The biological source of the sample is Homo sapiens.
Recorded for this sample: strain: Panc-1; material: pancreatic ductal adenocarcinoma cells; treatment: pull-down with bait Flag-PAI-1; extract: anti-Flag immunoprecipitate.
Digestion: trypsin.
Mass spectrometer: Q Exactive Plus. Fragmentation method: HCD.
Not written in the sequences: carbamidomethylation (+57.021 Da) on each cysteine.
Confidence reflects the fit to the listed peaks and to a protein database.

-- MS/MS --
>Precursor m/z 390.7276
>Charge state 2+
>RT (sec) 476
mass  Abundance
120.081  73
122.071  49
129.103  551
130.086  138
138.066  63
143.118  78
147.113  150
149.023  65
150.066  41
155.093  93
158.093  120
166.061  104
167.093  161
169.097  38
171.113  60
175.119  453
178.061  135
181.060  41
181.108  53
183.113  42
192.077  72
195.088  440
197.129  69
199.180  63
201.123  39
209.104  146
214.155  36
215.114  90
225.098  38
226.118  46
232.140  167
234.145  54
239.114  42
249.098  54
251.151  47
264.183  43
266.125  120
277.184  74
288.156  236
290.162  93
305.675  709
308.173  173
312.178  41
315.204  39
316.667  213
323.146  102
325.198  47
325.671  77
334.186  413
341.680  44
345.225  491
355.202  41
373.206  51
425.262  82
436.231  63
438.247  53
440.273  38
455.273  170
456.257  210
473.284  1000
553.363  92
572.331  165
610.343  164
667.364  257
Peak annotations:
m/z 175.119: y1 +R
m/z 232.140: y2 +G
m/z 345.225: y3 +L
m/z 473.284: y4 +Q
m/z 610.343: y5 +H
m/z 305.675: y5^2+
m/z 667.364: y6 +G
m/z 334.186: y6^2+
m/z 171.113: b2 +LG
m/z 308.173: b3 +H
m/z 436.231: b4 +Q
m/z 158.093: y1-17
m/z 215.114: y2-17
m/z 455.273: y4-18
m/z 456.257: y4-17
m/z 325.671: y6-17^2+
m/z 290.162: b3-18
m/z 143.118: a2
m/z 167.093: internal GH-28
m/z 195.088: internal GH
m/z 266.125: internal HQ
m/z 323.146: internal GHQ
Potential peptides:
* LGHQLGR, 99%
Mods: none; Precursor error: +0.5 ppm; Matched intensity: 61%; Bond coverage: 6 of 6; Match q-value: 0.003; Protein match: Cytoplasmic dynein 1 heavy chain 1 (DYNC1H1, Q14204); Protein positions: 1919-1925; Neutral mass: 779.441 Da; Specificity: one end was not made by the enzyme; Stretches of unproven order: none